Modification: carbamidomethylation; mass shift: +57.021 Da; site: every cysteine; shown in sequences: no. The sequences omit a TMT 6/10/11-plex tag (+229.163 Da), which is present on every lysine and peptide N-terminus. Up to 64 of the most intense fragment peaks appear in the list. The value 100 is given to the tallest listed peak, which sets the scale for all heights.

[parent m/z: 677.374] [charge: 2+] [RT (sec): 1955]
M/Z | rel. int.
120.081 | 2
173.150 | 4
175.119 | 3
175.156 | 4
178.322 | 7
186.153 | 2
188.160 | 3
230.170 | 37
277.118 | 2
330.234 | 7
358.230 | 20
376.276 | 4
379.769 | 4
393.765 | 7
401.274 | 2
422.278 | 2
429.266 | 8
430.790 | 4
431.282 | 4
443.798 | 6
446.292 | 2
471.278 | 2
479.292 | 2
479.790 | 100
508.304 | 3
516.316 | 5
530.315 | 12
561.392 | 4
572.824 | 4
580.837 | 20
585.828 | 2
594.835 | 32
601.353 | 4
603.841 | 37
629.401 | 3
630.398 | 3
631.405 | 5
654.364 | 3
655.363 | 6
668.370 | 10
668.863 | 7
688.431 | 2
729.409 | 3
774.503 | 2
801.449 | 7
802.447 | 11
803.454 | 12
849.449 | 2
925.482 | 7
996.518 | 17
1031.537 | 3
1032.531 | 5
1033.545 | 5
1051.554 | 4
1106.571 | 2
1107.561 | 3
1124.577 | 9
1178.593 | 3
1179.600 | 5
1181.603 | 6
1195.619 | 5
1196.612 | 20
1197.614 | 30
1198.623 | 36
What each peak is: 120.08 imm F, 230.17 cleaved tag, 277.12 y2-H2O, 330.23 a1, 358.23 b1, 401.27 a2, 422.28 b4++, 429.27 b2, 471.28 b5-NH3++, 479.79 b5++, 530.32 b6++, 585.83 b7-H2O++, 594.84 b7++, 601.35 int AKGD, 668.37 precursor-H2O++, 668.86 precursor-NH3++, 925.48 y6, 996.52 y7
ID: QAKGDTEF
Probability: 0.95
Modified residues: only the fixed ones
Molecular formula: C54[13C]8H98N12[15N]2O19
Monoisotopic mass: 1352.7342 Da
Share of listed intensity explained: 46%
Bond coverage: 6 of 7
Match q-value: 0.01
Protein match: Calcyclin-binding protein (CACYBP, Q9HB71)
Location: 221-228
Species: Homo sapiens
Stretches of unproven order: K3-G4

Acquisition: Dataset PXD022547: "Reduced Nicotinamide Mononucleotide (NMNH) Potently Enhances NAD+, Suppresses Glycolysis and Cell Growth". Source organism: Homo sapiens. Experimental condition: material: cultured cells. The protease used was trypsin. Acquisition: HCD on Orbitrap Fusion Lumos.